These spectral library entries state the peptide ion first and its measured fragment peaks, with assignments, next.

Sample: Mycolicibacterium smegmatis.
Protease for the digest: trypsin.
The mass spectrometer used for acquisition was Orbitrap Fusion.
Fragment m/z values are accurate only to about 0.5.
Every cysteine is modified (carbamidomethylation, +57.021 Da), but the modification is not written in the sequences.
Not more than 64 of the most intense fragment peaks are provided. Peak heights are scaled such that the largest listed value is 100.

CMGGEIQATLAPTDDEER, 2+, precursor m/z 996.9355
    129.01	32
    133.08	17 a1
    136.12	17
    173.09	17
    175.14	34 y1
    200.93	23
    216.18	46
    217.07	17
    226.16	26
    229.17	21
    244.21	29
    264.09	29 a2
    300.20	19
    304.23	21 y2
    343.20	15
    349.17	40 b3
    357.11	19
    371.24	16
    372.17	15
    374.94	23
    411.25	13
    429.18	14
    433.21	21 y3
    462.72	21
    496.20	19
    507.22	18 a5
    535.30	49 b5
    548.24	30 y4
    575.24	16
    583.40	17
    598.48	26
    603.58	16
    604.89	16
    620.21	24 a6
    621.39	20
    639.31	15
    670.31	16
    680.33	16
    731.32	25
    739.27	15
    812.47	16
    820.65	20
    842.36	16
    857.12	15
    858.92	40
    861.41	100 y7
    862.33	36 y7 M+1
    875.20	15
    879.90	15
    928.10	60
    932.47	92 y8
    933.50	43 y8 M+1
    1045.62	20 y9
    1046.52	27
    1047.36	16
    1061.42	19 b10
    1083.33	15
    1129.69	15
    1146.67	38 y10
    1147.58	35
    1217.56	31 y11
    1218.68	31
    1329.56	14
    1345.17	14
Chance of being right: 0.99

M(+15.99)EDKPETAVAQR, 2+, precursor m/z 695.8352
    129.11	21
    133.26	5
    148.85	7
    166.95	4
    185.18	6
    195.01	4
    213.02	9
    232.25	5
    235.04	5
    236.13	4
    244.02	13
    249.25	8 a2
    259.08	8 b2-H2O
    277.02	9 b2
    290.04	9
    303.14	6 y2
    309.14	4
    328.29	14
    357.30	7 y3-NH3
    363.27	8
    365.18	7
    374.07	13 y3 or b3-H2O
    378.60	6
    383.14	9
    388.57	10
    392.10	12 b3
    436.29	14 y8++
    442.14	4
    446.37	4
    456.39	4 y4-NH3
    480.57	6
    487.34	7
    492.16	5 a4
    500.39	17 y9++ or b9-H2O++
    532.16	8
    533.71	24
    539.15	12
    543.01	6
    557.84	8 y10++
    576.41	7
    614.47	9
    627.61	7
    631.37	7
    646.44	11
    663.71	30
    664.35	8
    672.13	7
    673.87	12
    681.28	11
    687.18	33 p-H2O++
    748.41	5
    774.39	5 y7
    789.92	7
    853.42	5 y8-H2O
    871.58	100 y8
    872.53	36 y8 M+1
    882.39	4
    891.90	4
    911.27	6
    931.73	5
    999.68	8
    1070.58	5 b10-H2O
    1114.59	14 y10
    1115.25	6
Chance of being right: 0.99

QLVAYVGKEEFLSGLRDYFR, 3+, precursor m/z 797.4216
    129.09	15
    130.13	8
    136.09	21 immonium Y
    143.14	8
    169.02	9
    175.18	20 y1
    185.15	12
    196.08	19
    197.11	15
    213.12	9
    214.15	22 a2
    224.08	16
    242.21	27 b2
    243.07	9
    272.13	8
    288.21	9
    296.26	13
    323.27	10 b3-H2O
    324.23	17 b3-NH3
    325.24	8
    341.19	12 b3
    395.23	14 b4-NH3
    396.14	9
    411.02	10
    412.22	11 b4
    415.26	10
    469.40	10
    481.23	8
    485.18	19 y3
    486.23	9
    508.25	8
    514.40	9
    517.94	24
    558.28	14 b5-NH3
    670.39	9
    684.81	7
    689.23	10
    701.97	15 y11++
    702.66	10
    766.62	20 y12++
    792.24	33
    830.52	12 y13++
    831.59	17 a8
    859.20	55 y14++
    859.93	49
    860.63	22
    900.56	9
    908.74	36 y15++
    909.35	21
    910.19	8
    919.36	15
    937.51	11
    938.64	9
    982.36	8
    990.39	37 y16++
    991.16	29
    1018.56	7
    1026.24	100
    1027.25	13
    1034.61	25
    1035.60	14
    1075.65	68
    1076.70	17
    1132.70	9
Chance of being right: 0.99